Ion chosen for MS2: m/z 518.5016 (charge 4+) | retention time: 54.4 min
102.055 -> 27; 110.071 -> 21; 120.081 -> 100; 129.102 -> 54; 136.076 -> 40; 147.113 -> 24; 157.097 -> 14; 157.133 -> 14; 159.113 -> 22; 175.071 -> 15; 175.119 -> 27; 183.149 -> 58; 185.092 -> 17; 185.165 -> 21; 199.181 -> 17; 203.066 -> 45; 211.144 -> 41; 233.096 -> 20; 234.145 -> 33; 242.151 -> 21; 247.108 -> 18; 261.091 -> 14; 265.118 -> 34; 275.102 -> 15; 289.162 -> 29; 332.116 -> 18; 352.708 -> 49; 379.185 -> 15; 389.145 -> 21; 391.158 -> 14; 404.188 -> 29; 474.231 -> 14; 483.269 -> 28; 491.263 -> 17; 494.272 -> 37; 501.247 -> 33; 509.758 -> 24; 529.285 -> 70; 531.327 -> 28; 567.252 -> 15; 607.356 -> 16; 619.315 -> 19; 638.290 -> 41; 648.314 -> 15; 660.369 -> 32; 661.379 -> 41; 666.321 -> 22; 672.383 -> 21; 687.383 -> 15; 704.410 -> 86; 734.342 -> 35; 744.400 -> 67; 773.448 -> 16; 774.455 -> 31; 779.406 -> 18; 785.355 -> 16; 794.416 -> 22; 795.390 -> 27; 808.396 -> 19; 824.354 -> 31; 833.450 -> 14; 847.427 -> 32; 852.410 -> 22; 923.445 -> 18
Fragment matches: Imm-H (110.071) | Imm-F (120.081) | y1-H2O (129.102) | y1 (147.113) | y2 (234.145) | y9^2 (529.285) | b6 (567.252) | y5 (619.315) | b7 (638.290) | y6 (734.342) | b8 (785.355) | y7 (847.427)
Ranking: {"ASGHVDAFNDPLIDNRDSK": 0.99}
Precursor mass error: +0.3 ppm
Matched intensity: 25%
Backbone bonds with an ion: 9 of 18
Organism: Bacteroides intestinalis
Residues whose order the peaks leave open: A1-D6, N9-D10, P11-L12, N15-D17

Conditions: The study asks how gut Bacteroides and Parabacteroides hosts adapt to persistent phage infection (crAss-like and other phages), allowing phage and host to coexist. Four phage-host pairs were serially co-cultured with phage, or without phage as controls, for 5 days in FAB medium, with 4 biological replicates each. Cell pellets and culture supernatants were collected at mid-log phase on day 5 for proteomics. Enzymatic digestion was performed using trypsin. Instrument = Orbitrap Exploris 480; fragmentation = HCD.